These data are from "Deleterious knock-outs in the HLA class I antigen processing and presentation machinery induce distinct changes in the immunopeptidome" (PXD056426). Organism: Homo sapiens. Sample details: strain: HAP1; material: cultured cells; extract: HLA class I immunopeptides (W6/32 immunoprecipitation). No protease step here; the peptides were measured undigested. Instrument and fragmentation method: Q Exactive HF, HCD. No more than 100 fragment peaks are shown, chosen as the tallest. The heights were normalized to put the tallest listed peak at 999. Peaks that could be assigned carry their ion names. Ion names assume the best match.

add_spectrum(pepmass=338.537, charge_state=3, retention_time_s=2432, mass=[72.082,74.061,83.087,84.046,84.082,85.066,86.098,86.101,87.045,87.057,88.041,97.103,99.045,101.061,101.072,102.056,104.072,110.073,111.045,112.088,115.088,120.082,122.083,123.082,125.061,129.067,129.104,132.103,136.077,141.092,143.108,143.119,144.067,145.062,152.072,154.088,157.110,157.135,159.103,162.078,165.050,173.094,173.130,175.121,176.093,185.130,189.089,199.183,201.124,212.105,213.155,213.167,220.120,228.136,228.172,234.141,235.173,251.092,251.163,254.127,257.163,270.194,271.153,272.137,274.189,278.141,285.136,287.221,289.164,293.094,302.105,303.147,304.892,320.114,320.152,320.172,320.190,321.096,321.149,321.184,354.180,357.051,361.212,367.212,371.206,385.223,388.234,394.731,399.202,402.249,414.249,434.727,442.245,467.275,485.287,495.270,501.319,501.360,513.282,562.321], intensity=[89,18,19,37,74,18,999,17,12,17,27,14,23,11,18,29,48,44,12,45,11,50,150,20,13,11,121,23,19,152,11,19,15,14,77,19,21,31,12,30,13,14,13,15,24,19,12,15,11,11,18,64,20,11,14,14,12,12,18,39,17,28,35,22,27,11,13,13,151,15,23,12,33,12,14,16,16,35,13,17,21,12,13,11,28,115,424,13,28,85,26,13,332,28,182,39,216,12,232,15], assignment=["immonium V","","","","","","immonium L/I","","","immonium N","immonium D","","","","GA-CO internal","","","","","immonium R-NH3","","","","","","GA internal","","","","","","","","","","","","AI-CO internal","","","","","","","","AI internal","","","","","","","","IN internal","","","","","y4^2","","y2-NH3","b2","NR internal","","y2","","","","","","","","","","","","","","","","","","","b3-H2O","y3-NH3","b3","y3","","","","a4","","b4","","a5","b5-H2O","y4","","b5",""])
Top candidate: RLDGAINRV
Estimated confidence: 0.60
Not ruled out: RLDGALNRV 0.40
Leucine and isoleucine cannot be told apart here.
Neutral mass: 1012.589 Da